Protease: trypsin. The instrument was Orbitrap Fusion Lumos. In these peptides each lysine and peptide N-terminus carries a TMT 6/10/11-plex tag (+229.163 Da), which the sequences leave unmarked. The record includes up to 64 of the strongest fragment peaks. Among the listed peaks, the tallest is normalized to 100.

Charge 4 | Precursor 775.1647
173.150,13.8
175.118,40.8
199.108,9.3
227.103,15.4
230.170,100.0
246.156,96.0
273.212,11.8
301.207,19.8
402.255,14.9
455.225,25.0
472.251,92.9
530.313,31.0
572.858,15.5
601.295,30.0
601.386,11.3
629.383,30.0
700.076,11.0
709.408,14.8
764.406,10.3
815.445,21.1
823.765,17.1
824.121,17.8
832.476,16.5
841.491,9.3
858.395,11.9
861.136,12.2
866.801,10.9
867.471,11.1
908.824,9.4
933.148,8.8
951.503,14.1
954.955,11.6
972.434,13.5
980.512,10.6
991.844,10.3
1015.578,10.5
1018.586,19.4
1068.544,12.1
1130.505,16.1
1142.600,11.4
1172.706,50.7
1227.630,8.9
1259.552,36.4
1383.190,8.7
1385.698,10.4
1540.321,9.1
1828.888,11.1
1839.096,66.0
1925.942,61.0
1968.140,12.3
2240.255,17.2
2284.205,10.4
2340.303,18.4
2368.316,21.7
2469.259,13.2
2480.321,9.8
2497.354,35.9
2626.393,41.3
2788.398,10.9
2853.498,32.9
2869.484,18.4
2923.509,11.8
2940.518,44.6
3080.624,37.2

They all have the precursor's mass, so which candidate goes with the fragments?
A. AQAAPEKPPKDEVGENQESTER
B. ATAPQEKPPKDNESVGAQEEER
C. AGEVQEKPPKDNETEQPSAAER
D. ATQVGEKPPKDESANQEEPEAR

Best fit: D
b and y ions matched to peaks: 5 for A, 5 for B, 5 for C and 28 for D.

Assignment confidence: secure, 99%
Fragment matches:
175.118: y1
199.108: internal-EP-CO
227.103: internal-EP
230.170: cleaved tag
246.156: y2
273.212: a1
301.207: b1
402.255: b2
455.225: y4-NH3
472.251: y4
530.313: b3
601.295: y5
601.386: a4
629.383: b4
709.408: b14(3+)
815.445: b6
823.765: y18(3+)
858.395: y7
933.148: y21(3+)
951.503: b20(3+)
954.955: y15-NH3(2+)
972.434: y8
1130.505: y10
1172.706: b7
1259.552: y11
1828.888: y14
1839.096: b11
1925.942: y15
1968.140: b12
2240.255: b15
2340.303: a16
2368.316: b16
2469.259: y18
2480.321: b17-NH3
2497.354: b17
2626.393: b18
2923.509: b21